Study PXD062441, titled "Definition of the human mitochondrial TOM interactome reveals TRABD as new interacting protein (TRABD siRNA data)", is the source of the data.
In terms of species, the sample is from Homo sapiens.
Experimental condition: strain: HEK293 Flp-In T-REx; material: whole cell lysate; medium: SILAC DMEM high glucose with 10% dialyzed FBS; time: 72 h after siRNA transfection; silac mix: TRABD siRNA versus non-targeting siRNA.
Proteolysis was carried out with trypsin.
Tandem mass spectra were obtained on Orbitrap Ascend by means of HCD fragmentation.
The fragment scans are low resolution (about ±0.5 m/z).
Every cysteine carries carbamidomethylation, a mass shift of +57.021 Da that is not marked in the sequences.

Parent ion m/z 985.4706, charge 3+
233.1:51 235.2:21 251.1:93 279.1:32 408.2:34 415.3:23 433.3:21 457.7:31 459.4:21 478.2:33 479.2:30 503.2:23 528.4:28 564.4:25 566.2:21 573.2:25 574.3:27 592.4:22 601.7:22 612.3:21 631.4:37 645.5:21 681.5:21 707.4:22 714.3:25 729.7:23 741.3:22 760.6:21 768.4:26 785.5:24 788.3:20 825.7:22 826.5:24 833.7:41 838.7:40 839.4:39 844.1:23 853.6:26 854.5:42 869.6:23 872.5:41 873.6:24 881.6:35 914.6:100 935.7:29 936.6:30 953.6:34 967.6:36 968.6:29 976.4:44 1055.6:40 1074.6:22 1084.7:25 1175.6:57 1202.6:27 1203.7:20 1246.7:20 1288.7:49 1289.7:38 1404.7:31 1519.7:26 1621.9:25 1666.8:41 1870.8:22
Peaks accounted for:
- 415.3: y3 +FLK[+8.0142]
- 631.4: y5 +SE
- 768.4: y6 +H
- 839.4: y7 +A
- 1055.6: y9 +SE
- 528.4: y9²⁺
- 1202.6: y10 +F
- 1289.7: y11 +S
- 1404.7: y12 +D
- 1519.7: y13 +D
- 760.6: y13²⁺
- 1666.8: y14 +F
- 1870.8: y16 +GF
- 1246.7: y22²⁺
- 714.3: b6
- 785.5: b7 +A
- 872.5: b8 +S
- 1084.7: b10 +IV
- 1288.7: b12 +GF
- 854.5: b8-H2O
- 967.6: b9-H2O
- 233.1: a2
- 833.7: b15²⁺ or y14²⁺
- 873.6: b8+i
- 1203.7: y10+i
Shortlist:
#1 FISDK[+8.0142]DASIVGFFDDSFSEAHSEFLK[+8.0142] (confidence 99%)
Modifications: a heavy SILAC label on K5 and a heavy SILAC label on K26; Calculated monoisotopic mass: 2953.3993 Da; Error: -3.1 ppm; Explained intensity: 40%; Bond coverage: 15 of 25; Measured neutral mass: 2953.390 Da